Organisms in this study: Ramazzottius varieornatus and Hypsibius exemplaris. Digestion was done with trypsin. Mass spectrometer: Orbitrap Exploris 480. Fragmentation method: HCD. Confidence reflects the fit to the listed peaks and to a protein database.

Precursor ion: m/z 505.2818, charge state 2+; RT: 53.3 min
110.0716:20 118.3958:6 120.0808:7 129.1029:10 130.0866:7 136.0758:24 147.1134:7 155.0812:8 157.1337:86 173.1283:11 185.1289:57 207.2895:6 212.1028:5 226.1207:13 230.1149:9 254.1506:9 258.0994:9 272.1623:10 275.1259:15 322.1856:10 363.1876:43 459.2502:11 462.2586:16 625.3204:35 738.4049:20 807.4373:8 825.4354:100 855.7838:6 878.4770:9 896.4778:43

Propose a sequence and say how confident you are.
* LASLYVSEK, probability 99%

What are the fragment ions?
147.1134: y1+
363.1876: y3+
462.2586: y4+
625.3204: y5+
738.4049: y6+
825.4354: y7+
896.4778: y8+
185.1289: b2+
272.1623: b3+
129.1029: y1-H2O+
130.0866: y1-NH3+
807.4373: y7-H2O+
254.1506: b3-H2O+
157.1337: a2+
136.0758: imm. Y

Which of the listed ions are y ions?
y1, y3, y4, y5, y6, y7 and y8.

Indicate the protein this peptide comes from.
Asparagine--tRNA ligase, cytoplasmic (BV898_07594, A0A1W0WT89, Hypsibius exemplaris), residues 9 to 17.

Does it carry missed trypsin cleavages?
No, none.

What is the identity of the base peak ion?
It is y7+ at m/z 825.4354: the last 7 residues (SLYVSEK), charge 1+.